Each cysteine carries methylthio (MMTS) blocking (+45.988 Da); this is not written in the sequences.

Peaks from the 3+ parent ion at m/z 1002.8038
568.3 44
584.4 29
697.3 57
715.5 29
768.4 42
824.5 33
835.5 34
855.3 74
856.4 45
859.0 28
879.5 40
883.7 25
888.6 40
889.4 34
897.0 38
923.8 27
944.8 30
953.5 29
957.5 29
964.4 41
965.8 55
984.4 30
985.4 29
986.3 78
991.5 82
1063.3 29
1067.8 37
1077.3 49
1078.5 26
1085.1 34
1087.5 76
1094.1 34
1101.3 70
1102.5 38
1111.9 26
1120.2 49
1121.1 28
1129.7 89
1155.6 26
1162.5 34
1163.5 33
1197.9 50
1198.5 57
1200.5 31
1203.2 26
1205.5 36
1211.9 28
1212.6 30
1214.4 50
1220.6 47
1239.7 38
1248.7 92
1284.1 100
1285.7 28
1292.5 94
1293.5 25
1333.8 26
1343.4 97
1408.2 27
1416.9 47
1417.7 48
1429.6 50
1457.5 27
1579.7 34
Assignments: y5 (697.3); y6 (768.4); y7 (855.3); y7 13C (856.4); b16 2+ (897.0); b17 2+ (953.5); y8 (986.3); b10 (1087.5); y9 (1101.3); y9 13C (1102.5); b20 2+ (1120.2); b21 2+ (1155.6); b11 (1200.5); b22-H2O 2+ (1203.2); b22 2+ (1211.9); y10 (1214.4); b23 2+ (1285.7); y11 (1343.4); b25 2+ (1416.9); y12 (1457.5)
Sequence: LKDAQNTNAMLTTFNELDMSAIM(+15.99)DFR (confident, 99%)
Chemical formula: C127H204N34O44S3 | Theoretical neutral mass: 3005.3933 Da | Mass error: -1.2 ppm | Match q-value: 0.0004 | Order taken from the database: L1-M10, T12-F14, D24-F25

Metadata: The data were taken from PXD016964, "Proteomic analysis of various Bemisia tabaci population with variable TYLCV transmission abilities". Sampled organism(s): Bemisia tabaci. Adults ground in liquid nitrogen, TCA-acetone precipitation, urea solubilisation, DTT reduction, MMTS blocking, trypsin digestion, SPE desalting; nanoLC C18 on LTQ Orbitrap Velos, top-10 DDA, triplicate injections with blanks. Experimental condition: material: whole adult insects; medium: cotton seedlings. For digestion, trypsin was used. MS instrument: LTQ Orbitrap Velos. Fragment m/z values are accurate only to about 0.5.